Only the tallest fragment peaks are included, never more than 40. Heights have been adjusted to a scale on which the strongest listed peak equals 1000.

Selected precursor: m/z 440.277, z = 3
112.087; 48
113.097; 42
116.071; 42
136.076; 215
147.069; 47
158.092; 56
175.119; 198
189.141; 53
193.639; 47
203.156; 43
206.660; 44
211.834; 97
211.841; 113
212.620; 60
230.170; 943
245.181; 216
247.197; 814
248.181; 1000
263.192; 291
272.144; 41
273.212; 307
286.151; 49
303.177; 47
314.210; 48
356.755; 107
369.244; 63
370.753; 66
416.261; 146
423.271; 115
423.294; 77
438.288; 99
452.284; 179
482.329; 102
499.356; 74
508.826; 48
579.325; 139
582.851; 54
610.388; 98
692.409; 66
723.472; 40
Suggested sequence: (tmt)-RLQLYLQR
ID confidence: 99%
Modifications: a TMT 6/10/11-plex tag on the N-terminus | Calculated mass: 1317.8084 Da | Explained intensity: 41% | From protein: Response regulator NblR (nblR, O68523) | Taxon: Synechococcus elongatus
Marked peaks: {"y1": 175.119, "y2": 303.177, "y3": 416.261, "y4": 579.325, "y5": 692.409, "b1++": 193.639, "b2": 499.356, "b3++": 314.210, "b4++": 370.753, "b5++": 452.284, "b6++": 508.826, "y1-NH3": 158.092, "y2-NH3": 286.151, "b2-NH3": 482.329, "b3-NH3": 610.388, "b4-NH3": 723.472, "imm R-NH3": 112.087, "imm Y": 136.076, "tag ion": 230.170}

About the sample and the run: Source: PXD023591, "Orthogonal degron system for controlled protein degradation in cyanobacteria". The specimen is from Synechococcus elongatus PCC 7942 = FACHB-805. Proteins were proteolysed with trypsin.